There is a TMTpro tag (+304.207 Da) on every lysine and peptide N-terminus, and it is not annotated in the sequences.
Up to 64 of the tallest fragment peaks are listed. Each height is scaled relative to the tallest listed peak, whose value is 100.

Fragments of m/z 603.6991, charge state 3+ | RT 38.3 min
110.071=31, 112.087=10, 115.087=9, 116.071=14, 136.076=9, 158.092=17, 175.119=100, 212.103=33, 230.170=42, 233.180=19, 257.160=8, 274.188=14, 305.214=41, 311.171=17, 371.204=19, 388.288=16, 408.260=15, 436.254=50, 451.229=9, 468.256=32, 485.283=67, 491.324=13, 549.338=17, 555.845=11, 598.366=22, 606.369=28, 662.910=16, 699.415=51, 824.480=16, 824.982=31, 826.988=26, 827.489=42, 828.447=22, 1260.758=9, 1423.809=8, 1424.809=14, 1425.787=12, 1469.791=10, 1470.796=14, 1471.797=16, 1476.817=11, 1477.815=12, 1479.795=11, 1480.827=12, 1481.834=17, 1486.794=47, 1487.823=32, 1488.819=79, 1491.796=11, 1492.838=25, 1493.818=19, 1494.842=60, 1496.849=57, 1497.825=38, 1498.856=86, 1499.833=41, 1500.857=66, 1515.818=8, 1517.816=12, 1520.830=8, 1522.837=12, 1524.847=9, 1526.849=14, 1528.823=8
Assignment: MIKETLPNVR (0.99)
Share of listed intensity explained: 34%
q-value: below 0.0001
Protein's organism: Homo sapiens
Observed mass: 1808.075 Da
Residues whose order the peaks leave open: P7-N8
Marked peaks: 112.087 immonium R-NH3, 158.092 y(1)-NH3, 175.119 y(1), 257.160 y(2)-NH3, 274.188 y(2), 305.214 whole tag, 311.171 PNV internal, 371.204 y(3)-NH3, 408.260 a(1), 436.254 b(1), 468.256 y(4)-NH3, 485.283 y(4), 491.324 b(3) 2+, 549.338 b(2), 555.845 b(4) 2+, 598.366 y(5), 606.369 b(5) 2+, 662.910 b(6) 2+, 699.415 y(6), 1260.758 y(8)

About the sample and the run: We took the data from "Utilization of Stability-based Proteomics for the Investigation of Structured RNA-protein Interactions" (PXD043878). The sample originates from Homo sapiens. Experimental condition: strain: LNCaP; material: nuclear lysate. Digestion: trypsin. Fragmentation by HCD; spectra measured on Orbitrap Exploris 480.